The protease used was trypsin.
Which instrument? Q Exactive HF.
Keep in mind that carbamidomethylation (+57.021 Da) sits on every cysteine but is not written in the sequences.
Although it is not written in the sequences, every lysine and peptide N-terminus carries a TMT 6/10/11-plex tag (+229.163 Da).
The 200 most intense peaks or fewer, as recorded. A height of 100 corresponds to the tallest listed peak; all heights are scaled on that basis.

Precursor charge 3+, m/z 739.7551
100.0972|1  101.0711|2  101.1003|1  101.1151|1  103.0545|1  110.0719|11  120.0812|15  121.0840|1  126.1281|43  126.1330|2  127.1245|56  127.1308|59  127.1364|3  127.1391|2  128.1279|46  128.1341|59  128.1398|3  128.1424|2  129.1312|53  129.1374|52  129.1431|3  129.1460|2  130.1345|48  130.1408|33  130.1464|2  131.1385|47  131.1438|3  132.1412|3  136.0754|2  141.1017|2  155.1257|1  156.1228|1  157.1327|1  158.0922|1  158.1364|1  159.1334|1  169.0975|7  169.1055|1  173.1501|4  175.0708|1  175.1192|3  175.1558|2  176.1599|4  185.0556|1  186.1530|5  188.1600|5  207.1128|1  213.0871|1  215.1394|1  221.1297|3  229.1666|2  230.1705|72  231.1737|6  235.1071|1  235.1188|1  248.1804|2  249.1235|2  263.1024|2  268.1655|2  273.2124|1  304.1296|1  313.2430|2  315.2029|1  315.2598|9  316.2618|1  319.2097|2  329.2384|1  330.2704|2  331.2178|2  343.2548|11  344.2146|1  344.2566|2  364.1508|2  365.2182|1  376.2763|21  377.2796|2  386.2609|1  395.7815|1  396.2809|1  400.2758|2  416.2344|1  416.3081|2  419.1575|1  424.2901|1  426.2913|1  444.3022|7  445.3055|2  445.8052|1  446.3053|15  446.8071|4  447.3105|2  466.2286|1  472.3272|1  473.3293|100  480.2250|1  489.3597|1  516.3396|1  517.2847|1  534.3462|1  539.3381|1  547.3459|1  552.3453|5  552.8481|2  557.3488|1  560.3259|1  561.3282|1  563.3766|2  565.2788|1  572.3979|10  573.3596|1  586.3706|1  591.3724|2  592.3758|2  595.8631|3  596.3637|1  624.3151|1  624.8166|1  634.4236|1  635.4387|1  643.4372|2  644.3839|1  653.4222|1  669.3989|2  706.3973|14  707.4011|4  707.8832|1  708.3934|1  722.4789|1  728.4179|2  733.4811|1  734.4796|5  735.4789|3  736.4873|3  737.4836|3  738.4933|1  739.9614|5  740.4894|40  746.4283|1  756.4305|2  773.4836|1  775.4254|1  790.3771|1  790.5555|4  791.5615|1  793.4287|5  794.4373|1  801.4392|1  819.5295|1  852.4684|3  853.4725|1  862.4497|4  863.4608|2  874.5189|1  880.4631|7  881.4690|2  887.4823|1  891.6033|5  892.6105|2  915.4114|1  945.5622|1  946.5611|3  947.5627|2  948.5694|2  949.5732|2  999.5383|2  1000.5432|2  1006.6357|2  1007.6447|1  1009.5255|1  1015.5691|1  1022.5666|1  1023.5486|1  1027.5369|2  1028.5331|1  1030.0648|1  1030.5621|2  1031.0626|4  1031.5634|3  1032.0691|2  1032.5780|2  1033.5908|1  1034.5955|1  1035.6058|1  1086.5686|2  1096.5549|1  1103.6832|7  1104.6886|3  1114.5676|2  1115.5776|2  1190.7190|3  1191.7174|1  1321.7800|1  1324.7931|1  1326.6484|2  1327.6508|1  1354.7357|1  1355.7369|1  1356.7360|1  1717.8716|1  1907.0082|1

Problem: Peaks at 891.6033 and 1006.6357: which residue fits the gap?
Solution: A residue mass of 115.0269, that of asparagine (N) with deamidation, matches the observed gap of 115.0324.

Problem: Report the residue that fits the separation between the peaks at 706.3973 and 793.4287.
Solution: The step is 87.0314; serine (S) has residue mass 87.0320 and matches it.

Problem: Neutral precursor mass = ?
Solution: 2216.243 Da; that is (m/z − 1.00728) times 3.

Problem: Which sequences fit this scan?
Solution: LTFDSSFSPN[Deamidated]TGKK
Assignment confidence: almost certain

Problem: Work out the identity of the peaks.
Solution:
mz,ion
376.2763,y1
790.5555,y3
395.7815,y3++
891.6033,y4
446.3053,y4++
1006.6357,y5
1103.6832,y6
552.3453,y6++
1190.7190,y7
595.8631,y7++
669.3989,y8++
756.4305,y10++
887.4823,y12++
343.2548,b1
444.3022,b2
591.3724,b3
706.3973,b4
793.4287,b5
880.4631,b6
1027.5369,b7
1114.5676,b8
1326.6484,b10
426.2913,b2-H2O
573.3596,b3-H2O
775.4254,b5-H2O
862.4497,b6-H2O
1009.5255,b7-H2O
1096.5549,b8-H2O
315.2598,a1
416.3081,a2
563.3766,a3
852.4684,a6
999.5383,a7
1086.5686,a8
364.1508,int TFD
728.4179,int PN[Deamidated]TGK
120.0812,imm F
230.1705,cleaved tag
126.1281,tag reporter
126.1330,tag reporter
127.1245,tag reporter
127.1308,tag reporter
127.1364,tag reporter
127.1391,tag reporter
128.1279,tag reporter
128.1341,tag reporter
128.1398,tag reporter
128.1424,tag reporter
129.1312,tag reporter
129.1374,tag reporter
129.1431,tag reporter
129.1460,tag reporter
130.1345,tag reporter
130.1408,tag reporter
130.1464,tag reporter
131.1385,tag reporter
131.1438,tag reporter
121.0840,imm F isotope
132.1412,tag reporter isotope
231.1737,cleaved tag isotope
316.2618,a1 isotope
344.2566,b1 isotope
377.2796,y1 isotope
396.2809,y3++ isotope
445.3055,b2 isotope
446.8071,y4++ isotope
447.3105,y4++ 2nd isotope
552.8481,y6++ isotope
592.3758,b3 isotope
596.3637,y7++ isotope
707.4011,b4 isotope
791.5615,y3 isotope
794.4373,b5 isotope
853.4725,a6 isotope
863.4608,b6-H2O isotope
881.4690,b6 isotope
892.6105,y4 isotope
1000.5432,a7 isotope
1007.6447,y5 isotope
1028.5331,b7 isotope
1104.6886,y6 isotope
1115.5776,b8 isotope
1191.7174,y7 isotope
1327.6508,b10 isotope

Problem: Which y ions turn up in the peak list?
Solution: y1, y3, y4, y5, y6, y7, y8, y10 and y12.

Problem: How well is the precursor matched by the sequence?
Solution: The m/z should be 739.7505 in theory, so the error is +6.2 ppm.